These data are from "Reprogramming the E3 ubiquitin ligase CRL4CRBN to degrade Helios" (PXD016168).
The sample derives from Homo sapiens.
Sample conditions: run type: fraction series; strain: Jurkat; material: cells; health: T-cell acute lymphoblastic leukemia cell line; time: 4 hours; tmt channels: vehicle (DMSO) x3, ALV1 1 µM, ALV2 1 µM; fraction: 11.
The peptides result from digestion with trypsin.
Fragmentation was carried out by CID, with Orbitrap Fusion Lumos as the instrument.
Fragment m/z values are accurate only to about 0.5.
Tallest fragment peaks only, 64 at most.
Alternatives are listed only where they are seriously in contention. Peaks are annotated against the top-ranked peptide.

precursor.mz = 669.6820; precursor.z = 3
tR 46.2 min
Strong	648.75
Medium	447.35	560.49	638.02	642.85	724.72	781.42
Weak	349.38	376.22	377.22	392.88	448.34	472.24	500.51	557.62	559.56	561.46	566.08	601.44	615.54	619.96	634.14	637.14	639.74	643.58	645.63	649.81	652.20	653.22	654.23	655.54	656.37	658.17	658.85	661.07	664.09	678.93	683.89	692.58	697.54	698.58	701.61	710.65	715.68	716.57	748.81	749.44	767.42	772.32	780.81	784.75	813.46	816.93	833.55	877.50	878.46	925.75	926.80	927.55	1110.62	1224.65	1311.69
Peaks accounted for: 376.22 y1 +K(+229.16) | 447.35 y2 +A | 560.49 y3 +L | 349.38 y4++ +H | 784.75 y5 +S | 566.08 y8++ +MTN | 877.50 b5 | 724.72 b10++ | 780.81 b11++ +L | 377.22 y1 13C | 448.34 y2 13C | 561.46 y3 13C | 878.46 b5 13C
ID: (+229.16)-IEEM(+15.99)EMTNSHLAK(+229.16)
Reliability: fairly confident
Competing matches: (+229.16)-IEEMEM(+15.99)TNSHLAK(+229.16) (doubtful)
The fragments leave the site open.
Monoisotopic mass: 2006.0218 Da
Error: +1.2 ppm
Matched intensity: 23%
Backbone bonds with an ion: 6 of 12
From protein: Leucine-rich repeat flightless-interacting protein 2 (LRRFIP2, Q9Y608)
Residues: 693-705
Species: Homo sapiens
Stretches of unproven order: I1-E5, M6-N8